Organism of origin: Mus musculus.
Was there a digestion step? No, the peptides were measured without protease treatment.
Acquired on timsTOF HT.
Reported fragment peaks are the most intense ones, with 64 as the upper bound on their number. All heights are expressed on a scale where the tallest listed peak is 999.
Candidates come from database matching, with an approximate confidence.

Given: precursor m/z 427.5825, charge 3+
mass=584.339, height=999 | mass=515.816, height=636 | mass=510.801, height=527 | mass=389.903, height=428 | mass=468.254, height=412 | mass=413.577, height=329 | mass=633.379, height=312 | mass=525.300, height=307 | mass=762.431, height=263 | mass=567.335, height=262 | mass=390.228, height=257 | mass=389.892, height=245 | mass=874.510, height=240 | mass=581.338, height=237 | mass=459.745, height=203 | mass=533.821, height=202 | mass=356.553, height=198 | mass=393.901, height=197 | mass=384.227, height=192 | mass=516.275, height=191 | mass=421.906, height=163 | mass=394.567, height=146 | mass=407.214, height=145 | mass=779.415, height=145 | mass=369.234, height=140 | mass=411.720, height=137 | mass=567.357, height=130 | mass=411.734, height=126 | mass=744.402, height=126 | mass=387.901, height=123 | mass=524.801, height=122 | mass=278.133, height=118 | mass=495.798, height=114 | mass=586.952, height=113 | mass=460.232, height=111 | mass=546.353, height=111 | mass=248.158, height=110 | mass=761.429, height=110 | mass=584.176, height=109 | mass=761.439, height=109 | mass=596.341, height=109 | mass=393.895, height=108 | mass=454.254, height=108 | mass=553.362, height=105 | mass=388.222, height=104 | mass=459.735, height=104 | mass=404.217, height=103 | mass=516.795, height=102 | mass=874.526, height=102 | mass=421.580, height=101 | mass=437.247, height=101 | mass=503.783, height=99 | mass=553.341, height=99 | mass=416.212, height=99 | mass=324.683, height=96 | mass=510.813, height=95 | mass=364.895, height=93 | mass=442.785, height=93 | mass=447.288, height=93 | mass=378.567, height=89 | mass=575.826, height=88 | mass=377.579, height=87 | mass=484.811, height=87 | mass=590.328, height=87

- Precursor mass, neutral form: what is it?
  In daltons, 1279.726, from (m/z − 1.00728) × 3.

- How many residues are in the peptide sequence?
  Its length is 10 residues.

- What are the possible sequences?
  {"[+42.0106]-AHRLQMRLLT": 0.99}

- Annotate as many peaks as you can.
  - y9²⁺, 584.339
- y8²⁺, 515.816
- b7²⁺, 468.254
- y5, 633.379
- y7, 874.510
- b9²⁺, 581.338
- b8-NH3²⁺, 516.275
- precursor-NH3³⁺, 421.906
- b3, 407.214
- y6-NH3, 744.402
- b8²⁺, 524.801
- y6, 761.439
- b7-NH3²⁺, 459.735
- precursor-H2O³⁺, 421.580
- b5²⁺, 324.683
- y9-NH3²⁺, 575.826

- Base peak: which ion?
  The peak at m/z 584.339 is y9²⁺: the last 9 residues (HRLQMRLLT), charge 2+.

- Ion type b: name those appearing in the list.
  b3, b5, b7, b8 and b9.